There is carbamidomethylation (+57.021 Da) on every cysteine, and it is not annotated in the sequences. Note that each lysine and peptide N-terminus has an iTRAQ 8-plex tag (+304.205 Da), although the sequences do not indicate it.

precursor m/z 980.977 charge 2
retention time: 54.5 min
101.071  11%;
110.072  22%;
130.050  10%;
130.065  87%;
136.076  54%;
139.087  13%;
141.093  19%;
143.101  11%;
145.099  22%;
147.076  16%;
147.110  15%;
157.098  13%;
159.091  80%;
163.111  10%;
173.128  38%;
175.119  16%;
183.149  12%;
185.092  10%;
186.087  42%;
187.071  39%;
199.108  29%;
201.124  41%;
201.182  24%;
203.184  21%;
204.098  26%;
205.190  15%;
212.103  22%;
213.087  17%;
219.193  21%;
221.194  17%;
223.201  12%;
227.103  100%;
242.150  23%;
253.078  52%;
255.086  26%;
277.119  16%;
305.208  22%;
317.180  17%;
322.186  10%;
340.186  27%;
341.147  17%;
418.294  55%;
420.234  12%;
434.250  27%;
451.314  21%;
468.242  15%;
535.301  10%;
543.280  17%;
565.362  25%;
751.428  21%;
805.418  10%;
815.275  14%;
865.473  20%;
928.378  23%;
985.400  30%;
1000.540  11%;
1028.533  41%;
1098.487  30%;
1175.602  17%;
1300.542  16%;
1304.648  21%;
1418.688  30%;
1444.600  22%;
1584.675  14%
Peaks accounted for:
204.098,y2
317.180,y3
543.280,y5
418.294,b1
565.362,b2
751.428,b4
865.473,b6
1028.533,b7
1175.602,b8
1304.648,b9
1418.688,b10
186.087,y2-H2O
187.071,y2-NH3
1000.540,a7
340.186,internal PEI
341.147,internal ENP
468.242,internal PEIQ
101.071,imm. Q
136.076,imm. Y
Putative IDs:
#1 LFGEGGYFENPEIQG	0.99
Modifications: only the fixed ones
Chemical formula: C83[13C]7H129N20[15N]O28
Theoretical neutral mass: 1959.9521 Da
Backbone bonds with an ion: 10 of 14
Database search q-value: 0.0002
Protein match: Beta-1,3-glucan-binding protein (C7M84_009026, A0A3R7PI18)
Order not fixed by the main ion series: G3-E4, P11-E12, Q14-G15

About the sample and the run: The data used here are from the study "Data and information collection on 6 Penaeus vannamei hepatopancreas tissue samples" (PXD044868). Taxonomy: Penaeus vannamei. Conditions of this sample: material: hepatopancreas; treatment: white spot syndrome virus infection; time: 12 h post infection. enzyme=trypsin. Acquisition instrument: Q Exactive HF.